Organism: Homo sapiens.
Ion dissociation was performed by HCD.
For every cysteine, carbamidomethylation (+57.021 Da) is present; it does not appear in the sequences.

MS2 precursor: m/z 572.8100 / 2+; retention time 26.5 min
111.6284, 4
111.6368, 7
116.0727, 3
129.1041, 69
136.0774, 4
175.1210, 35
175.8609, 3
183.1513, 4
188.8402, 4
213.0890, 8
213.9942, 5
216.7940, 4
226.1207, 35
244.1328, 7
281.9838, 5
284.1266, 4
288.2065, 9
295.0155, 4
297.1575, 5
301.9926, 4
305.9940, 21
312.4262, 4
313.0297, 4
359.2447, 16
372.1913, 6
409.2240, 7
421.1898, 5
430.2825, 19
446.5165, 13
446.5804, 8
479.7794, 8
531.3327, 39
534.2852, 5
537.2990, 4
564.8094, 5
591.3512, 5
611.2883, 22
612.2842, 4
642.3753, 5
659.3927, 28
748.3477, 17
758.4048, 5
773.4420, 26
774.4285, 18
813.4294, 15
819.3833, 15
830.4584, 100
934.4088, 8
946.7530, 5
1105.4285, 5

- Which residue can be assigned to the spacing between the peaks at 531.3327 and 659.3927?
  The spacing of 128.0600 matches glutamine (Q), whose residue mass is 128.0586.

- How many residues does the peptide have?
  The peptide has 11 residues.

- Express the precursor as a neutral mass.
  Using (m/z − 1.00728) × 2, the mass is 1143.605 Da.

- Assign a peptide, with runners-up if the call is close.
  ADKGNQTAAIR
Confidence: 99%

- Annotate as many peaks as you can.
  175.1210 (y1); 288.2065 (y2); 359.2447 (y3); 430.2825 (y4); 531.3327 (y5); 659.3927 (y6); 773.4420 (y7); 830.4584 (y8); 479.7794 (y9++); 537.2990 (y10++); 372.1913 (b4); 813.4294 (y8-NH3); 297.1575 (b3-H2O); 244.1328 (int. DK)